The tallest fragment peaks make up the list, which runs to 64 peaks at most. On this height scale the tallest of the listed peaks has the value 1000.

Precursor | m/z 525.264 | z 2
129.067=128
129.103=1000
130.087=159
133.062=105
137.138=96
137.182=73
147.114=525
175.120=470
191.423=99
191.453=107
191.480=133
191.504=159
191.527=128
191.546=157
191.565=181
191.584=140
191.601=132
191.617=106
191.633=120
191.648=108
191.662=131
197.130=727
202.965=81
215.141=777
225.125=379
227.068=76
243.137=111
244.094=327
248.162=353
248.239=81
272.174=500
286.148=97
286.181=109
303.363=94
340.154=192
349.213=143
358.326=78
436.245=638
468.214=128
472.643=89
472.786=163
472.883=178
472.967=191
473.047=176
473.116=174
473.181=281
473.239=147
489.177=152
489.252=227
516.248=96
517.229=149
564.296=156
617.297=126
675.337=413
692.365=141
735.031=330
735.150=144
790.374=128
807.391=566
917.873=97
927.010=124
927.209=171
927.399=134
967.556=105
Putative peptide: ELDQQSTTK
Confidence: 99%
Other candidates: nothing close
Modified residues: none
Elemental formula: C42H72N12O19
Calculated monoisotopic mass: 1048.5037 Da
Backbone bonds with an ion: 7 of 8
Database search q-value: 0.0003
Protein match: Cell division cycle 7-related protein kinase (CDC7, O00311)
Measured neutral mass: 1048.513 Da
Order taken from the database: E1-L2
Assigned peaks:
129.103	y1-H2O
215.141	a2
436.245	y4
807.391	y7
147.114	y1
675.337	y6-NH3
225.125	b2-H2O
248.162	y2
340.154	b3-H2O
130.087	y1-NH3
564.296	y5
349.213	y3
692.365	y6
468.214	b4-H2O
790.374	y7-NH3
243.137	b2

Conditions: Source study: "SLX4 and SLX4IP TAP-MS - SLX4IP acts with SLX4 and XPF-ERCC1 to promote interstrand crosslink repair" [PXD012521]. The sample comes from Homo sapiens. The protease used was trypsin. Mass spectrometer: Q Exactive. Fragmentation method: HCD.